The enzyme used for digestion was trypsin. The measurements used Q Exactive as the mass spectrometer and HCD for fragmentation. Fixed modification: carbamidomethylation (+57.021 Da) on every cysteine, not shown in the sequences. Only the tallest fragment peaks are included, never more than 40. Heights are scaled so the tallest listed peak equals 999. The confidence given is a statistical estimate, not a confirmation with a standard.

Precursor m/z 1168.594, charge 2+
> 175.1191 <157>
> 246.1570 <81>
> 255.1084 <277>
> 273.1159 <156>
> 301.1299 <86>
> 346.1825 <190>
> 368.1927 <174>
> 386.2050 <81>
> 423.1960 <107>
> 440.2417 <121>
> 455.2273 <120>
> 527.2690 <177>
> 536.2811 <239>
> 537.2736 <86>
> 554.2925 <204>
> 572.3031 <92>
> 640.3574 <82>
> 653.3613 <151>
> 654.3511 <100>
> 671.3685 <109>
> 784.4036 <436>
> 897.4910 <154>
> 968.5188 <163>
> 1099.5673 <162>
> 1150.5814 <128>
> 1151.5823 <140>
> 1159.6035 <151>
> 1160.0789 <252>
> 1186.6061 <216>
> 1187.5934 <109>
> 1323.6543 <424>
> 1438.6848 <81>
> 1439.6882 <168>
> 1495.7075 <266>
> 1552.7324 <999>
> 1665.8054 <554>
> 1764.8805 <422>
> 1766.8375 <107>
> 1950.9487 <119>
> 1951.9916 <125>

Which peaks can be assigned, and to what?
175.1191  y1+
246.1570  y2+
440.2417  y4+
527.2690  y5+
640.3574  y6+
784.4036  y8+
897.4910  y9+
968.5188  y10+
1099.5673  y11+
1186.6061  y12+
1323.6543  y13+
1438.6848  y14+
1495.7075  y15+
1552.7324  y16+
1665.8054  y17+
1764.8805  y18+
1950.9487  y20+
273.1159  b3+
386.2050  b4+
572.3031  b6+
671.3685  b7+
1150.5814  b12+
1439.6882  b15+
255.1084  b3-H2O+
368.1927  b4-H2O+
455.2273  b5-H2O+
554.2925  b6-H2O+
653.3613  b7-H2O+
654.3511  b7-NH3+
1159.6035  p-H2O++
1160.0789  p-NH3++
1151.5823  b12+ 13C

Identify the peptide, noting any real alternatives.
NGTISVVLGGDHSMAIGSISGHAR (confidence 0.99)

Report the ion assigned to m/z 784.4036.
The m/z 784.4036 peak is y8+, meaning the last 8 residues (GSISGHAR), charge 1+.

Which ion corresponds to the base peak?
m/z 1552.7324, ion y16+, the last 16 residues (GGDHSMAIGSISGHAR), charge 1+.